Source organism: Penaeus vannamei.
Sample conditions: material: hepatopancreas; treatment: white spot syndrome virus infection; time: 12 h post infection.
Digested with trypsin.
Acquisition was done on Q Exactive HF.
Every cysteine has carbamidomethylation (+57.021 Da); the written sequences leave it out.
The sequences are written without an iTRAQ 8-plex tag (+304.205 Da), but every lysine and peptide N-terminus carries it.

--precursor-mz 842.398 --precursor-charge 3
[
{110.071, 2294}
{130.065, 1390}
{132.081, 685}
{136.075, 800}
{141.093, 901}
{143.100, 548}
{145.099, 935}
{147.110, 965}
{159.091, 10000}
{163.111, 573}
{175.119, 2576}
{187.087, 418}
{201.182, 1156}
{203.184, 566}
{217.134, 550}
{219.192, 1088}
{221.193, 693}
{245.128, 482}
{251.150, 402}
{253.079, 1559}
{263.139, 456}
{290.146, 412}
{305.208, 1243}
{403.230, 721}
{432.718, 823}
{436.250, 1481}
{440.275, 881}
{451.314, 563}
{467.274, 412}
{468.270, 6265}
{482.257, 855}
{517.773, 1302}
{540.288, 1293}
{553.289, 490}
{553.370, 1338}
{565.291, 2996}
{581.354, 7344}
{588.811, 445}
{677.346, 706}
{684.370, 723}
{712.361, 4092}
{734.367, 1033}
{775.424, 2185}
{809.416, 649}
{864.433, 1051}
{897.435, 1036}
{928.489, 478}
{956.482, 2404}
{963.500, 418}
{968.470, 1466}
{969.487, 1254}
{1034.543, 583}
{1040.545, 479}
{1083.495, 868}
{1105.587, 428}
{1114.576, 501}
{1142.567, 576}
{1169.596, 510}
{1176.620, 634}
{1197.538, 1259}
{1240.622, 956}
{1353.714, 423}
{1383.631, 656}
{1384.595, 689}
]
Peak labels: 175.119 -> y1+ +R, 290.146 -> y2+ +D, 403.230 -> y3+ +L, 540.288 -> y4+ +H, 677.346 -> y5+ +H, 734.367 -> y6+ +G, 897.435 -> y7+ +Y, 968.470 -> y8+ +A, 1083.495 -> y9+ +D, 1197.538 -> y10+ +N, 1383.631 -> y11+ +W, 436.250 -> b1+ +M, 565.291 -> b2+ +E, 712.361 -> b3+ +F, 809.416 -> b4+ +P, 956.482 -> b5+ +F, 1142.567 -> b6+ +W, 684.370 -> a3+, 928.489 -> a5+, 217.134 -> int(FP-CO), 245.128 -> int(FP), 251.150 -> int(HL), 110.071 -> immonium H, 136.075 -> immonium Y, 159.091 -> immonium W
Putative peptide: MEFPFWWNDAYGHHLDR (confident, 99%)
Molecular formula: C112[13C]7H157N30[15N]O29S
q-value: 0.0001
Order taken from the database: none